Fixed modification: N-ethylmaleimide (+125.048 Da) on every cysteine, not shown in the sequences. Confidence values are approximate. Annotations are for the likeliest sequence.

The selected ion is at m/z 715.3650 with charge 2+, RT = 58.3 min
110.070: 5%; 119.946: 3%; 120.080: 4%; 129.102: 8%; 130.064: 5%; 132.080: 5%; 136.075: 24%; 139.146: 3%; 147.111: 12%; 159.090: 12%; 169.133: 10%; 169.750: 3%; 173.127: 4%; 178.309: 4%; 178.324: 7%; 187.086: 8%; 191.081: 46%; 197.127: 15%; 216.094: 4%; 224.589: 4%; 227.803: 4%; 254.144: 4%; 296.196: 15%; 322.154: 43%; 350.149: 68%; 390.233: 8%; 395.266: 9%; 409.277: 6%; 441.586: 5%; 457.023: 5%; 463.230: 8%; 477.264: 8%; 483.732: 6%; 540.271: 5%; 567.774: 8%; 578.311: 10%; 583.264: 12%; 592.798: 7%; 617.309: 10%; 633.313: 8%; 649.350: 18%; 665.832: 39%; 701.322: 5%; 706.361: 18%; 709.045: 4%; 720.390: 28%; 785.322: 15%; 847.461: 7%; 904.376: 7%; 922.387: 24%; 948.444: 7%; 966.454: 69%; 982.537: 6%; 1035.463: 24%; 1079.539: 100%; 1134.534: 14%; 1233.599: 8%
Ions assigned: 110.07 -> Imm-H, 129.10 -> y1-H2O, 147.11 -> y1, 169.13 -> a2, 197.13 -> b2, 296.20 -> b3, 395.27 -> b4, 409.28 -> internal PVVL, 567.77 -> y9^2, 583.26 -> y4, 617.31 -> y10^2, 633.31 -> b11-H2O^2, 665.83 -> y11^2, 706.36 -> precursor-H2O^2, 785.32 -> y6, 847.46 -> b8, 904.38 -> y7-H2O, 922.39 -> y7, 1035.46 -> y8, 1134.53 -> y9, 1233.60 -> y10
Possible identities:
1. VPVVLHSDHCAK, 0.99
Elemental formula: C63H100N18O18S; Calculated mass: 1428.7184 Da; Error: -2.0 ppm; Matched intensity: 33%; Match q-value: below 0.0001; Cleavage: one end was not made by the enzyme

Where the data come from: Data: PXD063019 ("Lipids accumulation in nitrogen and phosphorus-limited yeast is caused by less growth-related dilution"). Organisms in this study: Yarrowia lipolytica and Rhodotorula toruloides. Sample details: strain: IFO0880; material: cells; method: label-free data-dependent acquisition, Orbitrap Fusion Lumos. Proteins were digested with trypsin. Peptides were fragmented with HCD.